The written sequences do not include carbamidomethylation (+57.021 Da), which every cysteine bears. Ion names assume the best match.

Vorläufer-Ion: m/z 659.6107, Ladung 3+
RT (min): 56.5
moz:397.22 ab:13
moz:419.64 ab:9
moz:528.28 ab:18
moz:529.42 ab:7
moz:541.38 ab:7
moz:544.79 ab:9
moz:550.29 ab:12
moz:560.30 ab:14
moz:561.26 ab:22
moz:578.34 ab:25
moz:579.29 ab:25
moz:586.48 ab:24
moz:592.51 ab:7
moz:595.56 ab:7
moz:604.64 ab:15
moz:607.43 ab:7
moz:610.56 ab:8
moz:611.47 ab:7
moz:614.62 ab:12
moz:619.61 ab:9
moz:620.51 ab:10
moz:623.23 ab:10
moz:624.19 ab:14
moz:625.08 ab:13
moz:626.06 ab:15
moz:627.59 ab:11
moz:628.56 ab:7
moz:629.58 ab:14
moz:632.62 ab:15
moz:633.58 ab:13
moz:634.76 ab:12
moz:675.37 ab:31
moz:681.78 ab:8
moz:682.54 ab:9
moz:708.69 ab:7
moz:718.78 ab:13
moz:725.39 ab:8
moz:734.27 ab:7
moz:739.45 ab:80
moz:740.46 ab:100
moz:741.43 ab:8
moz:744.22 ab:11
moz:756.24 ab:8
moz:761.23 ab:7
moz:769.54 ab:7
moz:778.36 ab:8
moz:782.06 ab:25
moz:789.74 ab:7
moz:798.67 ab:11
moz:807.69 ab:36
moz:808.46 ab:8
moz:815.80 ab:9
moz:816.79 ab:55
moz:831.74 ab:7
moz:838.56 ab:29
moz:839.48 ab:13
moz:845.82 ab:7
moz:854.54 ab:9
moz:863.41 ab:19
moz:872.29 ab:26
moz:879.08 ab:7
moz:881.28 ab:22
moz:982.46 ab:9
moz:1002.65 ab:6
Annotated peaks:
- 397.22: y3 +YSK
- 528.28: y4 +M
- 675.37: y5 +F
- 982.46: y8 +GSY
- 604.64: y10^2 +SD(al)
- 718.78: y12^2 +LD
- 816.79: y14^2 +PV
- 881.28: y15^2 +E
- 541.38: b5
- 769.54: b7 +LD
- 725.39: b13^2
- 561.26: y9^2 or b11-H2O^2
- 872.29: b15^2 or y15-H2O^2
- 529.42: y4 M+1
Top hit: NTEPVLDSDGSYFMYSK and an aluminium ion in place of three protons (+23.958 Da), position not fixed by the fragments
Est. probability: 90%

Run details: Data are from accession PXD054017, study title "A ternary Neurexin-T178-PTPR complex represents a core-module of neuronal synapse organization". Organisms in this study: Mus musculus and Rattus norvegicus. Conditions of this sample: material: brain membrane fraction; genotype: HA-NLGN1 knock-in; treatment: affinity purification with anti-HA-NLGN1; method: Orbitrap Elite, CID top10. Digestion of the proteins employed trypsin. Fragment masses are of low resolution, good to about 0.5 m/z.